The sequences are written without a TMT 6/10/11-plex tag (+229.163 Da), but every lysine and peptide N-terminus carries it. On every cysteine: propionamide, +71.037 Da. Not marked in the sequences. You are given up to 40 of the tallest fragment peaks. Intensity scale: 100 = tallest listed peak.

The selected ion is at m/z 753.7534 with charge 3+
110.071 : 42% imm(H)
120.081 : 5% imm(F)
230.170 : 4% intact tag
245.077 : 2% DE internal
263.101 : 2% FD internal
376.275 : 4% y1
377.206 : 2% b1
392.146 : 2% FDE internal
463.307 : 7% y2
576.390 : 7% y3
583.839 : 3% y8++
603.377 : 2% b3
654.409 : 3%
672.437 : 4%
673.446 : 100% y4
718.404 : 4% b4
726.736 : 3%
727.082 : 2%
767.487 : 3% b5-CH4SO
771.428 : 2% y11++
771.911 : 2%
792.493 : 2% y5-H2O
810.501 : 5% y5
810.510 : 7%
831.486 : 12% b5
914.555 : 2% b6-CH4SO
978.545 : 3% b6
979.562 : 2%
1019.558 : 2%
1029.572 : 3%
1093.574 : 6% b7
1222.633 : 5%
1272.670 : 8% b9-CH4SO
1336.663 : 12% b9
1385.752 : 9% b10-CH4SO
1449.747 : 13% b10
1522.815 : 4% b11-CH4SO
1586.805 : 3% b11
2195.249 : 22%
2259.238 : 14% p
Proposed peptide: M[+15.9949]LLDIFDENLHPLSK
P(correct): 0.99
Mods: oxidation on M1
Calculated monoisotopic mass: 2258.2386 Da
Mass error: -0.1 ppm
Backbone bonds with an ion: 12 of 14
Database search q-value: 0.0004
Source protein: Cyclin-Y (Ccny, Q8BGU5)
Neutral mass: 2258.238 Da
Stretches of unproven order: E8-N9

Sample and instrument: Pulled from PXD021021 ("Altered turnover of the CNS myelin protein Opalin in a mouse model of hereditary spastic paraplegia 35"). Material from Mus musculus was analysed. The study asks how loss of fatty acid 2-hydroxylase (FA2H), the cause of spastic paraplegia 35, changes the protein make-up of central nervous system myelin. Brain myelin from wild-type and FA2H knockout mice aged 6, 13 and 17 months was compared by TMT-labelled quantitative proteomics. Recorded for this sample: material: brain myelin; mixed conditions: wild type and FA2H knockout at 6, 13 and 17 months. The sample was digested using trypsin. Mass spectrometer: LTQ Orbitrap Velos. Fragment peaks have been charge-reduced to 1+ wherever their charge could be determined.